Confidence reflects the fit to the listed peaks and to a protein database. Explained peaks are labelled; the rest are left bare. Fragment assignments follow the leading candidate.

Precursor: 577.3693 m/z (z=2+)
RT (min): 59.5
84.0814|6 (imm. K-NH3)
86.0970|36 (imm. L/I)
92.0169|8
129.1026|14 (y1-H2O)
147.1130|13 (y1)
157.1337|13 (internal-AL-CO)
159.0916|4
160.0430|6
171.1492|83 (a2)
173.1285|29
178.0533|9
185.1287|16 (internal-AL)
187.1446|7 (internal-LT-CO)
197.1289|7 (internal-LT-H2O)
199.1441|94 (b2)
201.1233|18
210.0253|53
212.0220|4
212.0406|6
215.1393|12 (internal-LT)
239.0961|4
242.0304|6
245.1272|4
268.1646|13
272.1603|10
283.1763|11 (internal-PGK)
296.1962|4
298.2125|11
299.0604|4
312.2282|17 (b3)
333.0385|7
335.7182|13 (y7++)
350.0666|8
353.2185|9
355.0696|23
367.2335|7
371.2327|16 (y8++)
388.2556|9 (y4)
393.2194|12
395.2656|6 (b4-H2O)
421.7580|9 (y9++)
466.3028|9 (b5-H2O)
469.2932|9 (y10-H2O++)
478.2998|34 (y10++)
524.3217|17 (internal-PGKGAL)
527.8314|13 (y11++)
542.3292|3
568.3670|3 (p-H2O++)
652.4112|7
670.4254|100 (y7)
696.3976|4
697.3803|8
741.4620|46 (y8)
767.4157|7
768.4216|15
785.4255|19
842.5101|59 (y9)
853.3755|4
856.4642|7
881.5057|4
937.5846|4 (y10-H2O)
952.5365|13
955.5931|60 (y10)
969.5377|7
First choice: VVLTAPGKGALK
How sure: almost certain
Calculated monoisotopic mass: 1152.7230 Da
Source protein: Glyceraldehyde-3-phosphate dehydrogenase-like protein (gap2, Q02PG5)
Position in protein: 238-249
Protein's organism: Pseudomonas aeruginosa
Measured neutral mass: 1152.724 Da

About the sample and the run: Derived from Pseudomonas aeruginosa PAO1. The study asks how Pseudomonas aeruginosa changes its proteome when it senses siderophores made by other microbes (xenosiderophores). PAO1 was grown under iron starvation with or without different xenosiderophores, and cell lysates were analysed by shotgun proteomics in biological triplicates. Sample conditions: strain: PAO1; material: cell lysate; medium: iron-starvation medium. The peptides result from digestion with trypsin. Tandem mass spectra were obtained on Q Exactive.